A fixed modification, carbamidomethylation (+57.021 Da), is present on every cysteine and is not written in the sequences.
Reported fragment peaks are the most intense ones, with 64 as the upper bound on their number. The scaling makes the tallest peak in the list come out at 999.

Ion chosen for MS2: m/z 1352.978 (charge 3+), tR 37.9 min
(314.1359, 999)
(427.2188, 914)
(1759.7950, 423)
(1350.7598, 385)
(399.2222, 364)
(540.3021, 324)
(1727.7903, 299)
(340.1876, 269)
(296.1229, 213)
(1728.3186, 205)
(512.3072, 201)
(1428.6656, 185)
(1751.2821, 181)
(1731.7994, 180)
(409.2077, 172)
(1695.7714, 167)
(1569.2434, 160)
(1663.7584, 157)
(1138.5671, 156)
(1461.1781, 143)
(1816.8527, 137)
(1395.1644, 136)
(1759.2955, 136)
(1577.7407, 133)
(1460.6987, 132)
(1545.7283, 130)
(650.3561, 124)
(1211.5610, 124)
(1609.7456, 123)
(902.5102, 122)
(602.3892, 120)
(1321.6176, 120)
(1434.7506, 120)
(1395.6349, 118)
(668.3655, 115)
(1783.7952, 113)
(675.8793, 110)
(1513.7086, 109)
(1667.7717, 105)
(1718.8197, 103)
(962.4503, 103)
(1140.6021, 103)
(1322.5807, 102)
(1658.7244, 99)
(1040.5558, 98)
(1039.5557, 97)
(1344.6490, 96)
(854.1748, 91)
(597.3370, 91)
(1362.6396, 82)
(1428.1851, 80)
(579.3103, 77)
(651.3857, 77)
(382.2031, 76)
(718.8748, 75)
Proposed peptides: {"SPELIGAGDQGIMFGYATDETENYM[Oxidation]PLTHHYATLLGK": "50%", "SPELIGAGDQGIM[Oxidation]FGYATDETENYMPLTHHYATLLGK": "40%"}
Fragment ions under the best match:
296.12  b3-H2O+
314.14  b3+
340.19  internal PEL
399.22  a4+
409.21  b4-H2O+
427.22  b4+
512.31  a5+
540.30  b5+
579.31  b6-H2O+
602.39  y6+
650.36  b7-H2O+
668.37  b7+
675.88  y12++
902.51  y8+
1039.56  y9+
1040.56  y9+ isotope
1138.57  b12+
1140.60  y10+
1350.76  y12+
1759.30  y32++
1759.80  y32++ isotope

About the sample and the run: Experimental condition: organism: Plasmodium falciparum; strain: NF54; extract: streptavidin pull-down of biotinylated proteins; method: nanoLC-MS/MS Orbitrap Exploris 480 DDA positive mode. The protein sample was treated with trypsin for digestion. Fragmentation | HCD.